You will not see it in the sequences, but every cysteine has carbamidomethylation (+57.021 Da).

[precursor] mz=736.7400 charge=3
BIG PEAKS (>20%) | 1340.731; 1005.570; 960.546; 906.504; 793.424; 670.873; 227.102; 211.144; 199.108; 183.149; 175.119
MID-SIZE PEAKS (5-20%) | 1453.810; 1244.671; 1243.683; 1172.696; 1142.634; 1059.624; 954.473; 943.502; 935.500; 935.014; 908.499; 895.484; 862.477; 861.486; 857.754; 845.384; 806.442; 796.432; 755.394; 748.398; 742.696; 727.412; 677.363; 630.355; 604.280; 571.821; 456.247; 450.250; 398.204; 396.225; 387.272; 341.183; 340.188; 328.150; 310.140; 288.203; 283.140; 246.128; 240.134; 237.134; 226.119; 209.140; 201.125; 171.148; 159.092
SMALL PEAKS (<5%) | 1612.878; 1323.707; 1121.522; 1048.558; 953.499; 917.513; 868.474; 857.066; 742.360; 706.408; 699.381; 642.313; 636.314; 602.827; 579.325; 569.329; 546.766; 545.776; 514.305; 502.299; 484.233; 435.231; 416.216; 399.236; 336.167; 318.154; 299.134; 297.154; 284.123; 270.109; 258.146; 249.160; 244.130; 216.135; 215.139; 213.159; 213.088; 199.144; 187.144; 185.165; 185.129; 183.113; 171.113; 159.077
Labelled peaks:
175.119,y1 +R
387.272,y3 +LV
502.299,y4 +D
630.355,y5 +Q
793.424,y6 +Y
906.504,y7 +L
1005.570,y8 +V
1142.634,y9 +H
571.821,y9^2
1243.683,y10 +T
1340.731,y11 +P
670.873,y11^2
1453.810,y12 +L
727.412,y12^2
806.442,y14^2 +SA
935.014,y17^2 +TGV
211.144,b2 +LP
340.188,b3 +E
755.394,b8
868.474,b9 +L
1323.707,y11-NH3
1048.558,b11-H2O
183.149,a2
159.077,int. TG
171.113,int. PT-CO
185.129,int. AL
185.165,int. VL-CO
199.108,int. PT
209.140,int. HV-CO
213.159,int. VL
226.119,int. GVS-H2O
227.102,int. PE
237.134,int. HV
240.134,int. TGV-H2O
244.130,int. GVS
258.146,int. TGV
310.140,int. PET-H2O
318.154,int. PTH-H2O
328.150,int. PET
336.167,int. PTH
456.247,int. QDLV
Sequence: LPETGVSALPTHVLYQDLVR
How sure: 0.99
Molecular formula: C100H162N26O30 | Monoisotopic mass: 2207.1950 Da | Mass error: +1.4 ppm | Bond coverage: 14 of 19 | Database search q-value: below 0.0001 | Neutral mass: 2207.198 Da | Order not fixed by the main ion series: L1-P2, T4-V6, S7-A8, L18-V19

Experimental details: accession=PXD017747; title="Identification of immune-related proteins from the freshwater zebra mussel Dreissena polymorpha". The biological source of the sample is Dreissena polymorpha. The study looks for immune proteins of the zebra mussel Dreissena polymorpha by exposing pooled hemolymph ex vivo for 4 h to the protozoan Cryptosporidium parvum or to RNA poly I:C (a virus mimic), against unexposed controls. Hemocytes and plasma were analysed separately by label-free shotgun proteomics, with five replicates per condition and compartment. Enzyme used for proteolysis: trypsin. Data were collected on Q Exactive HF.